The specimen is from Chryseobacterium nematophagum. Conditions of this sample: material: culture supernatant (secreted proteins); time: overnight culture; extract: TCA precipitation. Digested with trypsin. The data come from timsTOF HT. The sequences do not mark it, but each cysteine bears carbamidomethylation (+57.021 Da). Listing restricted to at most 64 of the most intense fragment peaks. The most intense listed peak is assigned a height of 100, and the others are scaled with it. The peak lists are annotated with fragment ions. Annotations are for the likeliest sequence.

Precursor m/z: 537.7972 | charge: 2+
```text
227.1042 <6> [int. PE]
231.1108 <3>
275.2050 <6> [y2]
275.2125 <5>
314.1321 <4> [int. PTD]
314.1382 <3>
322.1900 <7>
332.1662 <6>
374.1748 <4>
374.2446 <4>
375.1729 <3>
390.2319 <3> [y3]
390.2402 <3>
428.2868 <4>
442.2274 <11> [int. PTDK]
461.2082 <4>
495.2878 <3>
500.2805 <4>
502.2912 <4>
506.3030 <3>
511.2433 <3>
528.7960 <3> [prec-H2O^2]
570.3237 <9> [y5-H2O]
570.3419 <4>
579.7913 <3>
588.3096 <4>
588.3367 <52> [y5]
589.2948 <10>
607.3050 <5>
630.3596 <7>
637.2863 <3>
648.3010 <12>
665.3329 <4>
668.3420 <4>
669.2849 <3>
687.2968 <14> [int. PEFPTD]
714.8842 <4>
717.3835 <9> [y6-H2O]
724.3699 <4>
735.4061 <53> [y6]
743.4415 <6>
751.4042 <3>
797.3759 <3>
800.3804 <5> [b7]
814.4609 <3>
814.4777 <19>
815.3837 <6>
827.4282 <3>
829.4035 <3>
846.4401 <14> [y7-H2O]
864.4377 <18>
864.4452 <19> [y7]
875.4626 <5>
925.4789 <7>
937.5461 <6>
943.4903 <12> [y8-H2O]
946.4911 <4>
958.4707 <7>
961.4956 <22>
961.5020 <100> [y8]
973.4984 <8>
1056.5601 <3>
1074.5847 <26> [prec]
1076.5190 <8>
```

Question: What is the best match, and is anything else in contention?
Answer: LPEFPTDKK - 0.99

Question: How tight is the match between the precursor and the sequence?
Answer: Theory gives m/z 537.7951; the error is then +3.8 ppm.

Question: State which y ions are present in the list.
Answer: y2, y3, y5, y6, y7 and y8.

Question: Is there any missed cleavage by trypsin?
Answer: 1 left uncut: after K8.

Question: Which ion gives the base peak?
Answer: The m/z 961.5020 peak is y8, meaning the last 8 residues (PEFPTDKK), charge 1+.